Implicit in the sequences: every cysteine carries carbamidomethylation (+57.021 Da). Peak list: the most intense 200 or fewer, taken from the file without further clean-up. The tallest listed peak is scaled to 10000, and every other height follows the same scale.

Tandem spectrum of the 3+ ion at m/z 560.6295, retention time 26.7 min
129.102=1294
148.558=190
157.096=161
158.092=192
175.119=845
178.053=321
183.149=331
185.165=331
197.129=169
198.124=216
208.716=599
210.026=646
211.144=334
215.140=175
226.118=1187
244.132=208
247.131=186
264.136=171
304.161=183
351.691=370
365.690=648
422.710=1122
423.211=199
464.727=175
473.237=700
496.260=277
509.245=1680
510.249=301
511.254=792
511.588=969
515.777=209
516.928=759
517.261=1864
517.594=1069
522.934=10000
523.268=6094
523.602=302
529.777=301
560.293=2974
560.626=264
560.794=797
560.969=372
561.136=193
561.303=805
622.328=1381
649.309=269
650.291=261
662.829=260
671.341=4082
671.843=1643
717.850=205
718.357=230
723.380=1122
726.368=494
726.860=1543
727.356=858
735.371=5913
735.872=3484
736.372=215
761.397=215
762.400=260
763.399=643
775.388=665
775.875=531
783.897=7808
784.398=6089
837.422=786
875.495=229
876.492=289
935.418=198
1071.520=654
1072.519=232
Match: IPQNRPHNTLYNGR - 0.99
Mods: none; Chemical formula: C72H114N26O21; Calculated mass: 1678.8652 Da; Precursor error: +0.9 ppm; Intensity explained: 72%; Bond coverage: 8 of 13; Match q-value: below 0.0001; Taxon: Amycolatopsis mediterranei
Peaks accounted for:
mz,ion
175.119,y1
509.245,y4
622.328,y5
723.380,y6
837.422,y7
671.341,y11^2+
735.371,y12^2+
783.897,y13^2+
522.934,y13^3+
211.144,b2
529.777,b9^2+
158.092,y1-NH3
662.829,y11-NH3^2+
726.368,y12-H2O^2+
726.860,y12-NH3^2+
775.388,y13-NH3^2+
183.149,a2
560.626,p^3+
197.129,internal-TL-H2O
198.124,internal-PQ-CO
215.140,internal-TL
226.118,internal-PQ
496.260,internal-PQNR
510.249,y4 isotope
523.268,y13^3+ isotope
523.602,y13^3+ 2nd isotope
671.843,y11^2+ isotope
727.356,y12-NH3^2+ isotope
735.872,y12^2+ isotope
736.372,y12^2+ 2nd isotope
784.398,y13^2+ isotope

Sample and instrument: Material from Amycolatopsis mediterranei S699 was analysed. The sample: material: cells. Digest: trypsin. The instrument was Q Exactive.